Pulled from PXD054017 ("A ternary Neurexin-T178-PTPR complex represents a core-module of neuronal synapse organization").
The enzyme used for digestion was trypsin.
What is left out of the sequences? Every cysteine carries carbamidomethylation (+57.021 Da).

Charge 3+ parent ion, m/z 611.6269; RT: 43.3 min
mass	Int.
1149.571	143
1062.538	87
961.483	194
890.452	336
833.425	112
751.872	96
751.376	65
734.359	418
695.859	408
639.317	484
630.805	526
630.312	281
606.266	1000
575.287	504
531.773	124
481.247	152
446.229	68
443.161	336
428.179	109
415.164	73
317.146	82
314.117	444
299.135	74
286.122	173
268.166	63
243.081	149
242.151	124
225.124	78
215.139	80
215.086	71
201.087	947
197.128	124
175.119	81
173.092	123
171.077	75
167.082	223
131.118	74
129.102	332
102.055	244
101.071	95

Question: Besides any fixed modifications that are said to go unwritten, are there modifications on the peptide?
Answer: Affirmative: cyclisation to pyroglutamate on the N-terminus.

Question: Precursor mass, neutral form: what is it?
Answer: 1831.859 Da, calculated as (m/z − 1.00728) × 3.

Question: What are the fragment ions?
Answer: 101.07 is Q immonium, 102.06 is E immonium, 173.09 is internal TA, 175.12 is y1, 201.09 is internal AE, 215.09 is a2, 242.15 is internal IQ, 243.08 is b2, 286.12 is a3, 299.14 is internal QST-H2O, 314.12 is b3, 317.15 is internal QST, 415.16 is a4, 443.16 is b4, 481.25 is y9++, 531.77 is y10++, 575.29 is y11++, 606.27 is y5, 630.31 is y12-H2O++, 630.81 is y12-NH3++, 639.32 is y12++, 695.86 is y13++, 734.36 is y6, 751.38 is y14-H2O++, 751.87 is y14-NH3++, 833.43 is y7, 890.45 is y8, 961.48 is y9, 1062.54 is y10, 1149.57 is y11

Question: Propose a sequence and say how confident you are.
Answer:
#1 [-17.0265]-QMAEIQSTAGVKPSCSR | very strong, 99%

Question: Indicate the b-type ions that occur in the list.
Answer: b2, b3 and b4.

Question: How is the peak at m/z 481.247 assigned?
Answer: The ion at m/z 481.247 is y9++, corresponding to the last 9 residues (AGVKPSCSR), charge 2+.

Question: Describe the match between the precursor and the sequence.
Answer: Compared with the calculated m/z (611.6258), the error amounts to +1.7 ppm.